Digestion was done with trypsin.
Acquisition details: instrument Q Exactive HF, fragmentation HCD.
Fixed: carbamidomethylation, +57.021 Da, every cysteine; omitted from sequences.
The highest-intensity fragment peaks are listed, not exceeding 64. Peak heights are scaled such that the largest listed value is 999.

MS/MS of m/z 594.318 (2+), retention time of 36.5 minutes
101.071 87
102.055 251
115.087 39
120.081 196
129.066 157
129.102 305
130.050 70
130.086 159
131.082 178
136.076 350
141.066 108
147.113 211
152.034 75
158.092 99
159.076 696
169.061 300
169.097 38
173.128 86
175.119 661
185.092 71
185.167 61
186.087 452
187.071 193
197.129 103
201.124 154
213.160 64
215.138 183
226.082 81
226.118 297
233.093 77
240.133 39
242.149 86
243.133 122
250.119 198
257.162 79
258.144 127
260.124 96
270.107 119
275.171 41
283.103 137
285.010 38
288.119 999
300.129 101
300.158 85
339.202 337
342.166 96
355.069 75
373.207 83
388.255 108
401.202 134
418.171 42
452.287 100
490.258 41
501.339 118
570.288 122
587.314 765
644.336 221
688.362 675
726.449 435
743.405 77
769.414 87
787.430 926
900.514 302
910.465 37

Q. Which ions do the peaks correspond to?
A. 175.119 y(1) +R, 490.258 y(4) +SLD, 587.314 y(5) +P, 688.362 y(6) +T, 787.430 y(7) +V, 900.514 y(8) +I, 159.076 b(2) +TG, 288.119 b(3) +E, 401.202 b(4) +I, 158.092 y(1)-NH3, 570.288 y(5)-NH3, 769.414 y(7)-H2O, 141.066 b(2)-H2O, 270.107 b(3)-H2O, 131.082 a(2), 260.124 a(3), 373.207 a(4), 169.061 int(GE-H2O), 173.128 int(VT-CO), 185.092 int(PS), 185.167 int(IV-CO), 187.071 int(GE), 201.124 int(VT), 213.160 int(IV), 215.138 int(EI-CO), 243.133 int(EI), 102.055 Imm-E

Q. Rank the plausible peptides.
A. TGEIVTPSLDR
Certainty: high
Other contenders: none in contention

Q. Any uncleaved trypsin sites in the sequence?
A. No site was missed.

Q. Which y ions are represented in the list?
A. y1, y4, y5, y6, y7 and y8.

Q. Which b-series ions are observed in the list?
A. b2, b3 and b4.

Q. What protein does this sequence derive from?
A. Branched-chain-amino-acid aminotransferase (PTTT1_LOCUS39446, A0A8J9TU29), residues 262 to 272.